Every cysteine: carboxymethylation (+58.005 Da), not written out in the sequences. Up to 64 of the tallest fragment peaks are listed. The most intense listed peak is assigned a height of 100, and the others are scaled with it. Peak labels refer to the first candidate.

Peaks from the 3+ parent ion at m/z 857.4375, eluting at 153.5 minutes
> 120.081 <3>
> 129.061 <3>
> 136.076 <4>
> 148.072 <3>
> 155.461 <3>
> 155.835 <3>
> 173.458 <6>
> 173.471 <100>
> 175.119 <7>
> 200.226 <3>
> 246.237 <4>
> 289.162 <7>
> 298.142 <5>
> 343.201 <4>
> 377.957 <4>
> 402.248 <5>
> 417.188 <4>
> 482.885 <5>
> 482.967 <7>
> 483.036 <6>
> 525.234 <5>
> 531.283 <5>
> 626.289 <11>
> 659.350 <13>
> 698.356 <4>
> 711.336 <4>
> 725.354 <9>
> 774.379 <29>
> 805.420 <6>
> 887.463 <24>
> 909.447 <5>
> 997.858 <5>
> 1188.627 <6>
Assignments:
175.119 → y1+
289.162 → y2+
402.248 → y3+
659.350 → y5+
774.379 → y6+
887.463 → y7+
1188.627 → y10+
626.289 → b5+
725.354 → b6+
298.142 → b3-H2O+
343.201 → AGLT internal
525.234 → DYFV internal
120.081 → imm(F)
136.076 → imm(Y)
Putative peptide: VTDYFVVAGLTDTSTLLDQEINR
Assignment confidence: 90%
Modifications: none
Molecular formula: C113H180N28O40
Precursor mass error: -0.2 ppm
Share of listed intensity explained: 42%
Bond coverage: 9 of 22
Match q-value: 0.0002
Organism: Homo sapiens
Measured neutral mass: 2569.291 Da
Stretches of unproven order: V1-F5, V7-T13, S14-L16, Q19-E20

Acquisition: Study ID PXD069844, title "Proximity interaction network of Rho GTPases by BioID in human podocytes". The origin of the sample is Homo sapiens. BioID proximity labelling in immortalized human podocytes with BirA-tagged RhoA, Rac1 and Cdc42 baits. Baits cover wild-type, nucleotide-free and constitutively active forms to map interactors of each nucleotide state. The sample: material: immortalized podocytes, streptavidin pulldown; treatment: BioID bait Rac1; genotype: nucleotide-free mutant. The protein sample was treated with trypsin for digestion. The instrument was Orbitrap Fusion.